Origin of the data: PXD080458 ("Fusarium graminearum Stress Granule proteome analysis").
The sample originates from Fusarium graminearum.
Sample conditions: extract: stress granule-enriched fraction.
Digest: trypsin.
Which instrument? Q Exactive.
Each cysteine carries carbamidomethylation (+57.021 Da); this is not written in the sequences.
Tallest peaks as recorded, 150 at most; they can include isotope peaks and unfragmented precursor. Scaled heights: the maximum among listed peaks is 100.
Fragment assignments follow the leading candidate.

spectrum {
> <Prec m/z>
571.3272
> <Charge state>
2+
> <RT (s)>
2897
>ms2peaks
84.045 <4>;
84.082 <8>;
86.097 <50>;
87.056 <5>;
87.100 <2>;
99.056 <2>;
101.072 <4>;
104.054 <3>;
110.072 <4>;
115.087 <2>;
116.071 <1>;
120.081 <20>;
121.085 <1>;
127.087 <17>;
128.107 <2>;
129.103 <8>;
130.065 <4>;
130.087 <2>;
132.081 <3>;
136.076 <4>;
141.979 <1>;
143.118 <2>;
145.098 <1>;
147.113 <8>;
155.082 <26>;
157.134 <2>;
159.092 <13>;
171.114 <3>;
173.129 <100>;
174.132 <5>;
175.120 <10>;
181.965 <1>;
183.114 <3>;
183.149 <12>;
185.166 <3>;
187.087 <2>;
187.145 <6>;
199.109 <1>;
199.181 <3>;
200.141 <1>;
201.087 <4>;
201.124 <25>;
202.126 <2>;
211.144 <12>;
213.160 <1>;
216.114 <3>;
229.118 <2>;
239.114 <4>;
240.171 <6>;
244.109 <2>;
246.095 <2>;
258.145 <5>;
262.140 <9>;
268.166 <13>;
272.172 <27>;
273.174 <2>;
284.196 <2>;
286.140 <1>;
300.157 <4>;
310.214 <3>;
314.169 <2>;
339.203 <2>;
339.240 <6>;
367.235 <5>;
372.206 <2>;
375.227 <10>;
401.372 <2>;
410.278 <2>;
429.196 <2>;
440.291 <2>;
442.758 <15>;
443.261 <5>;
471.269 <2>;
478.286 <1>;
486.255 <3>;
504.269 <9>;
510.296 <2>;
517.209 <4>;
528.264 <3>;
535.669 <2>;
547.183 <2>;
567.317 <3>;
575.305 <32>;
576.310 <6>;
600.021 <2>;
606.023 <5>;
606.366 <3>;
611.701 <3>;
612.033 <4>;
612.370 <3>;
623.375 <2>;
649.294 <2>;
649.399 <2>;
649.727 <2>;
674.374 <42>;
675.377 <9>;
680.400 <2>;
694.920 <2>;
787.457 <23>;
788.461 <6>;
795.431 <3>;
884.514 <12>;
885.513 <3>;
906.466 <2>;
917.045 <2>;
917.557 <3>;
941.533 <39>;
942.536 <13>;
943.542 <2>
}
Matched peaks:
147.113,y1 +K
262.140,y2 +D
375.227,y3 +L
504.269,y4 +E
575.305,y5 +A
674.374,y6 +V
787.457,y7 +L
884.514,y8 +P
442.758,y8²⁺
941.533,y9 +G
471.269,y9²⁺
201.124,b2 +SL
258.145,b3 +G
129.103,y1-H2O
130.087,y1-NH3
486.255,y4-H2O
183.114,b2-H2O
173.129,a2
127.087,GP-CO internal
143.118,LG-CO internal
155.082,GP internal
171.114,LG internal
183.149,PL-CO internal
185.166,LV-CO internal
201.087,AE internal
211.144,PL internal
213.160,LV internal
229.118,LD internal
268.166,LGP internal
284.196,LVA internal
300.157,VAE internal
310.214,PLV internal
314.169,AEL internal
367.235,GPLV internal
429.196,AELD internal
510.296,PLVAE internal
623.375,PLVAEL internal
84.045,E-H2O immonium
84.082,K-NH3 immonium
86.097,L/I immonium
87.100,L/I immonium+i
174.132,a2+i
202.126,b2+i
443.261,y8²⁺+i
576.310,y5+i
675.377,y6+i
788.461,y7+i
885.513,y8+i
942.536,y9+i
943.542,y9+2i
Interpretation: SLGPLVAELDK
Conf.: secure, 99%
Error: +0.7 ppm; Bond coverage: 9 of 10; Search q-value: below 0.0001; From protein: glutamate--tRNA ligase (FUG_LOCUS542030, A0A4U9F0U5); Organism: Gibberella zeae; Precursor neutral mass: 1140.640 Da